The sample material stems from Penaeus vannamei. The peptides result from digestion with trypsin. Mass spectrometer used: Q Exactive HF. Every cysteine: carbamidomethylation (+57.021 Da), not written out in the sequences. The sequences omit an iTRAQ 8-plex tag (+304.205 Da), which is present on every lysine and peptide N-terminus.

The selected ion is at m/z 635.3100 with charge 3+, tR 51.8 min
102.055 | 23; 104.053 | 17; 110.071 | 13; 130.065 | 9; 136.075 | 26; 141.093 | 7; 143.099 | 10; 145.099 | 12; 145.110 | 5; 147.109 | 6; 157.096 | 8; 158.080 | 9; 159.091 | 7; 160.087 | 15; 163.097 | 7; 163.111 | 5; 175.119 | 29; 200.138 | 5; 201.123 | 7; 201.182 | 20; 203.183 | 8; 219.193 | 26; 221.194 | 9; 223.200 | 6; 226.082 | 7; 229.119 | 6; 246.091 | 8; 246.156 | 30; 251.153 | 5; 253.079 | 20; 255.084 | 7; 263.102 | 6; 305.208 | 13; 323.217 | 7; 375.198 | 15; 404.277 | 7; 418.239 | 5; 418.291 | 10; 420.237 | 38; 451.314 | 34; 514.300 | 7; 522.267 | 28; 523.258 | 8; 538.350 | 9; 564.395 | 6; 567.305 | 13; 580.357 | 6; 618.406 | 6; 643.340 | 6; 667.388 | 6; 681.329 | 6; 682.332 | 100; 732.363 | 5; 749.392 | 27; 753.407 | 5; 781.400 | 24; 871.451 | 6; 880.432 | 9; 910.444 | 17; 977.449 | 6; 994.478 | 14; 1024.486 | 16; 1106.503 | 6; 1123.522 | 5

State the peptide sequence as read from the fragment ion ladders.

The precursor ion at m/z 635.3100 carries charge 3+, so its neutral mass is 1902.908 Da.

The y series is read from the C-terminus and starts from water plus a proton (19.018):
y1 175.119: +156.101 = R
y2 246.156: +71.037 = A
y3 375.198: +129.042 = E
y4 522.267: +147.069 = F
y6 749.392: +227.125 = tentatively A + R, or L/I + N, or Q + V, order unknown
y7 880.432: +131.040 = M
y8 994.478: +114.046 = N
y9 1123.522: +129.044 = E
Between the last y ion and the whole peptide (MH+): 780.39 = a stretch that the mass alone does not identify

From a start of one proton (1.007), the b ions read from the N-terminal end:
b1 420.237: +419.230 = D with the terminal +304.21
b2 567.305: +147.068 = F
b3 682.332: +115.027 = D
b4 781.400: +99.068 = V
b5 910.444: +129.044 = E
b6 1024.486: +114.042 = N

Combined: DFDVENM<227.125>FEAR. These steps give only the mass of each gap.

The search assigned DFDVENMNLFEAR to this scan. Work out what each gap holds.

- NL: calculated 227.127, observed 227.125
Total: 1902.909 Da calculated, 1902.908 Da from the precursor.

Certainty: secure, 99%
Peak identities: 175.119 is y1, 246.156 is y2, 375.198 is y3, 522.267 is y4, 749.392 is y6, 880.432 is y7, 994.478 is y8, 1123.522 is y9, 420.237 is b1, 567.305 is b2, 682.332 is b3, 781.400 is b4, 910.444 is b5, 1024.486 is b6, 732.363 is y6-NH3, 977.449 is y8-NH3, 1106.503 is y9-NH3, 753.407 is a4, 201.123 is int VE-CO, 229.119 is int VE, 246.091 is int NM, 263.102 is int FD, 102.055 is E immonium, 104.053 is M immonium